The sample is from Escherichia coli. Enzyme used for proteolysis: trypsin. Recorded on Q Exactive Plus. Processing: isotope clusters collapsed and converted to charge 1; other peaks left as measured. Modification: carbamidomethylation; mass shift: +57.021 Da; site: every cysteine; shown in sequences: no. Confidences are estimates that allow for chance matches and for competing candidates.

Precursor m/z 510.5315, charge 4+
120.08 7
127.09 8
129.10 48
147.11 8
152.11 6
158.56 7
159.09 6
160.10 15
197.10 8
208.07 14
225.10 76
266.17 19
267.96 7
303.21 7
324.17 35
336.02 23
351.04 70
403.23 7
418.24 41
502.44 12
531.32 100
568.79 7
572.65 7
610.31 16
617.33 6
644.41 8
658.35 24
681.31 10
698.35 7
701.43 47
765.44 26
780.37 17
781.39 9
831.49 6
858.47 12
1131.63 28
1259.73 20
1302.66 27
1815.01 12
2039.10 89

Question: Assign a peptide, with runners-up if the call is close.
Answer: SHVWGNVKLDTTGLIDRK (confident, 99%)

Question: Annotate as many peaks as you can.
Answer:
129.10  y(1)-18
147.11  y(1)
152.11  y(2)^2
159.09  immonium W
197.10  a(2)
225.10  b(2)
266.17  y(4)^2
303.21  y(2)
324.17  b(3)
418.24  y(3)
531.32  y(4)
568.79  b(10)^2
572.65  y(15)^3
610.31  b(11)-18^2
644.41  y(5)
681.31  b(6)
698.35  b(13)^2
701.43  y(6)
765.44  y(14)^2
780.37  b(7)
858.47  y(15)^2
1131.63  y(10)
1259.73  y(11)
1815.01  y(16)
2039.10  parent